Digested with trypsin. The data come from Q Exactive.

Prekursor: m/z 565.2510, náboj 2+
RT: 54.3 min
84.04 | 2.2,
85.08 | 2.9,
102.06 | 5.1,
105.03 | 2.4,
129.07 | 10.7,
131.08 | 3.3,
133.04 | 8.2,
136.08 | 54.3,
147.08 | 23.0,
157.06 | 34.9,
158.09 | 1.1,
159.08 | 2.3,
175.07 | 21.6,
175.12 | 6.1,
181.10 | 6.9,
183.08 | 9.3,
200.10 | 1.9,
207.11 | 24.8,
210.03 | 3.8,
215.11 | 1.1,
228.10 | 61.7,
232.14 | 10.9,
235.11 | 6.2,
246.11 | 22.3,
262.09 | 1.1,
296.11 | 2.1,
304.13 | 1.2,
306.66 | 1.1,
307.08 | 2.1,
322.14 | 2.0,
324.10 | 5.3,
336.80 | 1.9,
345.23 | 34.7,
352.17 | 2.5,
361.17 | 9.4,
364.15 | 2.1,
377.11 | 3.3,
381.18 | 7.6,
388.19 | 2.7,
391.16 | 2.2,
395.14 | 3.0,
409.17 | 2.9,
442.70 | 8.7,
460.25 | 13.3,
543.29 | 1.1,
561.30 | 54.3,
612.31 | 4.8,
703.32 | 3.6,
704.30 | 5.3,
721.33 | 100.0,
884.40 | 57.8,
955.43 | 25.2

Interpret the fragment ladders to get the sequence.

The precursor at m/z 565.2510 with charge 2+ has a neutral mass of 1128.487 Da.

y ladder (C-terminus first), start = water + proton (19.018):
y1 175.12: +156.10 = R
y2 232.14: +57.02 = G
y3 345.23: +113.09 = L/I
y4 460.25: +115.02 = D
y5 561.30: +101.05 = T
y6 721.33: +160.03 = C(+57.02)
y7 884.40: +163.07 = Y
y8 955.43: +71.03 = A
Spacing between the final y ion and MH+: 174.06 = a mass that would fit S + S

b ladder from the N-terminus, baseline proton = 1.007:
b2 175.07: +174.06 = a mass that would fit S + S
b3 246.11: +71.04 = A
b4 409.17: +163.06 = Y

That gives {174.06}AYC[Carbamidomethyl]TDLGR; these steps do not settle the rest. Leu and Ile weigh the same, so both are written L.

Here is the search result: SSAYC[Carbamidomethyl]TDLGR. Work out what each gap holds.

174.06 Da is SS, whose residues add up to 174.064.
Peptide mass: 1128.487 Da (calculated).

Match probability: 0.99
Ion assignments:
mz,ion
131.08,SA-CO internal
133.04,immonium C(cam)
136.08,immonium Y
147.08,a2
157.06,b2-H2O
158.09,y1-NH3
159.08,SA internal
175.07,b2
175.12,y1
207.11,AY-CO internal
215.11,y2-NH3
228.10,b3-H2O
232.14,y2
235.11,AY internal
246.11,b3
262.09,C[Carbamidomethyl]T internal
296.11,YC[Carbamidomethyl]-CO internal
304.13,SAY-H2O internal
322.14,SAY internal
324.10,YC[Carbamidomethyl] internal
345.23,y3
352.17,y6-H2O++
361.17,y6++
377.11,C[Carbamidomethyl]TD internal
381.18,a4
391.16,b4-H2O
395.14,AYC[Carbamidomethyl] internal
409.17,b4
442.70,y7++
460.25,y4
543.29,y5-H2O
561.30,y5
703.32,y6-H2O
704.30,y6-NH3
721.33,y6
884.40,y7
955.43,y8